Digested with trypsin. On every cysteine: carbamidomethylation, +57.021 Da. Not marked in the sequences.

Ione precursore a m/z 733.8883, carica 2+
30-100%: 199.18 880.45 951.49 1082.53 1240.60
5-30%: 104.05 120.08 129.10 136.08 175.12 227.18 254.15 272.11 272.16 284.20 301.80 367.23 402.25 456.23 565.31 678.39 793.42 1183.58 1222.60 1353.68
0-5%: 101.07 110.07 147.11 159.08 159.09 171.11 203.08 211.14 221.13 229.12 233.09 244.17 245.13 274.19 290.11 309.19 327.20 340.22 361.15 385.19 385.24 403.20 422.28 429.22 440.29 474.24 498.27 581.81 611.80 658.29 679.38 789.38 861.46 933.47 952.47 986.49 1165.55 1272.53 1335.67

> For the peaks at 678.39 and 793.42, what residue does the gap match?
Spacing 115.03 -> aspartate (D), residue mass 115.03.

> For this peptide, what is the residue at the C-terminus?
Arginine, written R.

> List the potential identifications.
ILGTMASDIYGAVR - 99%

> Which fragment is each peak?
175.12  y1
274.19  y2
402.25  y4
565.31  y5
678.39  y6
793.42  y7
880.45  y8
951.49  y9
1082.53  y10
1183.58  y11
1240.60  y12
1353.68  y13
227.18  b2
284.20  b3
385.24  b4
789.38  b8
933.47  y9-H2O
1222.60  y12-H2O
611.80  y12-H2O(2+)
1335.67  y13-H2O
367.23  b4-H2O
498.27  b5-H2O
199.18  a2
159.08  int GT
171.11  int LG
203.08  int MA
229.12  int DI
233.09  int TM
254.15  int LGT-H2O
272.11  int GTM-H2O
272.16  int LGT
290.11  int GTM
361.15  int GTMA
403.20  int LGTM
104.05  imm(M)
136.08  imm(Y)